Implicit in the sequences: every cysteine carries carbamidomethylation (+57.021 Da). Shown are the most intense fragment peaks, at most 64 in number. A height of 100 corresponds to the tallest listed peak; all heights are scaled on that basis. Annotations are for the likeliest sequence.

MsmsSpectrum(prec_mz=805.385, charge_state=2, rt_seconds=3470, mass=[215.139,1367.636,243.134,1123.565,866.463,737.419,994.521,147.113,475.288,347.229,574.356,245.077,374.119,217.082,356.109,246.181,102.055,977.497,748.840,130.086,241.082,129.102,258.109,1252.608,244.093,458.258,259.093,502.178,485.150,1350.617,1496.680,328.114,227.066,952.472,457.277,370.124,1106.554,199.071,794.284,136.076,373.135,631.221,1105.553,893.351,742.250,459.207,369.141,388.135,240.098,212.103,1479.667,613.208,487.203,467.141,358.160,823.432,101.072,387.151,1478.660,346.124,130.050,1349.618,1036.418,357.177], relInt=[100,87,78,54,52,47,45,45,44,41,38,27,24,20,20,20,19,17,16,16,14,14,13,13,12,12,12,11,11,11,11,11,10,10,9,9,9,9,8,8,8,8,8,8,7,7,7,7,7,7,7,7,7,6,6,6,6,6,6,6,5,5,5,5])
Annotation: 147.11 -> y1 +K; 246.18 -> y2 +V; 347.23 -> y3 +T; 475.29 -> y4 +Q; 574.36 -> y5 +V; 737.42 -> y6 +Y; 866.46 -> y7 +E; 994.52 -> y8 +Q; 1123.57 -> y9 +E; 1252.61 -> y10 +E; 1367.64 -> y11 +N(+0.98); 1496.68 -> y12 +E; 748.84 -> y12++; 243.13 -> b2 +IE; 358.16 -> b3 +N(+0.98); 487.20 -> b4 +E; 1036.42 -> b8; 129.10 -> y1-H2O; 130.09 -> y1-NH3; 457.28 -> y4-H2O; 458.26 -> y4-NH3; 977.50 -> y8-NH3; 1105.55 -> y9-H2O; 1349.62 -> y11-H2O; 1350.62 -> y11-NH3; 1478.66 -> y12-H2O; 215.14 -> a2; 459.21 -> a4; 217.08 -> internal EN(+0.98)-CO; 227.07 -> internal EN(+0.98)-H2O; 240.10 -> internal EQ-H2O; 241.08 -> internal EE-H2O; 245.08 -> internal EN(+0.98); 258.11 -> internal EQ; 259.09 -> internal EE; 356.11 -> internal EN(+0.98)E-H2O; 369.14 -> internal EEQ-H2O; 374.12 -> internal EN(+0.98)E; 387.15 -> internal EEQ; 502.18 -> internal N(+0.98)EEQ; 101.07 -> imm. Q; 102.06 -> imm. E; 136.08 -> imm. Y; 1106.55 -> y9-H2O isotope; 1479.67 -> y12-H2O isotope
ID: IEN(+0.98)EEQEYVQTVK, very strong, 99%
Modified residues: deamidation on N3 | Chemical formula: C69H108N16O28 | Theoretical neutral mass: 1608.7519 Da | Explained intensity: 87% | Bonds covered: 12 of 12 | Protein's organism: Homo sapiens | Precursor neutral mass: 1608.755 Da | Residues whose order the peaks leave open: none

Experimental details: The specimen is from Homo sapiens. Experimental condition: material: saliva; clinical group: healthy; fraction: 7. Fragmentation type: HCD.